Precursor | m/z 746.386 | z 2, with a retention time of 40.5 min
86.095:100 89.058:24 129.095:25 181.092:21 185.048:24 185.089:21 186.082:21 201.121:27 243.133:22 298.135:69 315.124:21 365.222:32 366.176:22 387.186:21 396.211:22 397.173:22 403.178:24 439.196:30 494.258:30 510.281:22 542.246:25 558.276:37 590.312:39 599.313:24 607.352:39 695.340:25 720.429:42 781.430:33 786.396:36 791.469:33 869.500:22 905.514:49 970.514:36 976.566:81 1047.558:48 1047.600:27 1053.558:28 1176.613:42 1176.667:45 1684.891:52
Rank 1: N(deam)SIEAANAIIEAFK
How sure: high, 95%
Formula: C66H106N16O23 | Calculated mass: 1490.7617 Da | Share of listed intensity explained: 47% | Bond coverage: 9 of 13 | From protein: Glutamate--tRNA ligase 1 (gltX1, P96551) | Location: 50-63 | Precursor neutral mass: 1490.757 Da
Peak annotations:
imm(L/I): 86.095
internal SI: 201.121
internal IE: 243.133
b3-H2O: 298.135
y3: 365.222
y4: 494.258
y5-NH3: 590.312
y5: 607.352
y6: 720.429
y7: 791.469
y8: 905.514
y9: 976.566
y10: 1047.600
y11: 1176.613

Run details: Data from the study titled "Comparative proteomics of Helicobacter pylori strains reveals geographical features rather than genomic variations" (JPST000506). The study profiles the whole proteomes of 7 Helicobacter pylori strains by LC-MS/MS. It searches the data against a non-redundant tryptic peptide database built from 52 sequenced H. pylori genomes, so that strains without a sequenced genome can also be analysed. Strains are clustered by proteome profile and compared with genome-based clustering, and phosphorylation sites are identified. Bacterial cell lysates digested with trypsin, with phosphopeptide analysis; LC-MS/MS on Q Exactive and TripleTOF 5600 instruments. Conditions of this sample: organism: Helicobacter pylori. enzyme=trypsin.